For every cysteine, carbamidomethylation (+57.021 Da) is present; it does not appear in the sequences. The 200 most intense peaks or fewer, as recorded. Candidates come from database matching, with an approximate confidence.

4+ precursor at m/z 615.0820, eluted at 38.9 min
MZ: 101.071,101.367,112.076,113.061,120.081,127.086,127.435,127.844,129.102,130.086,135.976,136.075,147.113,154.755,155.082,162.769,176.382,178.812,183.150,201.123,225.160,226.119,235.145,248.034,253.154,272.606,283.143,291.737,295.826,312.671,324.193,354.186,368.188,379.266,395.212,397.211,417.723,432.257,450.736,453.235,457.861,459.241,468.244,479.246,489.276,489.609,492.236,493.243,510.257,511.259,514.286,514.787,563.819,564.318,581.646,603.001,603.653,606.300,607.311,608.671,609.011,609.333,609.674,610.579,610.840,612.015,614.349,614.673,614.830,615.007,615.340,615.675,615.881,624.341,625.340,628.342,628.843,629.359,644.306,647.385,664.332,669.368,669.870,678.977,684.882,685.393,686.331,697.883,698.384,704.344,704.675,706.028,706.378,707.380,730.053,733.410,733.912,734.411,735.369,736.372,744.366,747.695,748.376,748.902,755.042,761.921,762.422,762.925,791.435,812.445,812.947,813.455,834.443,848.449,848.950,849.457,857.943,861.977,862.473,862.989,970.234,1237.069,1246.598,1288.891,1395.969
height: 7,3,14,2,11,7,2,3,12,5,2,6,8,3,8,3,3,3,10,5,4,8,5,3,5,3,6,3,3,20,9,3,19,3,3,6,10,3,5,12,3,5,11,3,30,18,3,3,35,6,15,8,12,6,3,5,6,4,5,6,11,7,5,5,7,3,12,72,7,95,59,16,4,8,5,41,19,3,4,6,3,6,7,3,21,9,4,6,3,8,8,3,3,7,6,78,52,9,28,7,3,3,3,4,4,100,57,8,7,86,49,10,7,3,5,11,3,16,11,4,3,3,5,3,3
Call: (ac)-PLAEGPQVTGPIEVPAARAEERK
Conf.: near certain
PTMs: acetylation on the N-terminus
Elemental formula: C107H177N31O35
Calculated mass: 2456.3023 Da
Share of listed intensity explained: 57%
Cleavages seen: 15 of 22
From protein: Cysteine-rich protein 2 (CRIP2, P52943)
Residues: 80-102
Observed mass: 2456.299 Da
Order not shown by the fragments: P1-L2, P15-E20, E21-R22
Marked peaks: 101.07 imm. Q, 112.08 a1, 127.09 internal GP-CO, 129.10 y1-H2O, 130.09 y1-NH3, 147.11 y1, 155.08 internal GP, 201.12 internal VT, 225.16 a2, 226.12 internal PQ, 235.15 b2-H2O, 253.15 b2, 283.14 internal GPQ, 324.19 b3, 397.21 internal GPIE, 432.26 y3, 453.24 b4, 489.28 y13 3+, 489.61 y13 3+ iso1, 510.26 b5, 511.26 b5 iso1, 514.29 y9 2+, 514.79 y9 2+ iso1, 563.82 y10 2+, 564.32 y10 2+ iso1, 607.31 b6, 610.58 parent-H2O 4+, 628.34 y11 2+, 628.84 y11 2+ iso1, 684.88 y12 2+, 733.41 y13 2+, 733.91 y13 2+ iso1, 734.41 y13 2+ iso2, 735.37 b7, 736.37 b7 iso1, 761.92 y14 2+, 762.42 y14 2+ iso1, 762.93 y14 2+ iso2, 812.45 y15 2+, 812.95 y15 2+ iso1, 813.46 y15 2+ iso2, 834.44 b8, 861.98 y16 2+, 862.47 y16 2+ iso1

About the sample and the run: Organism: Homo sapiens. Protein digestion was performed with trypsin. How were the ions fragmented? By HCD.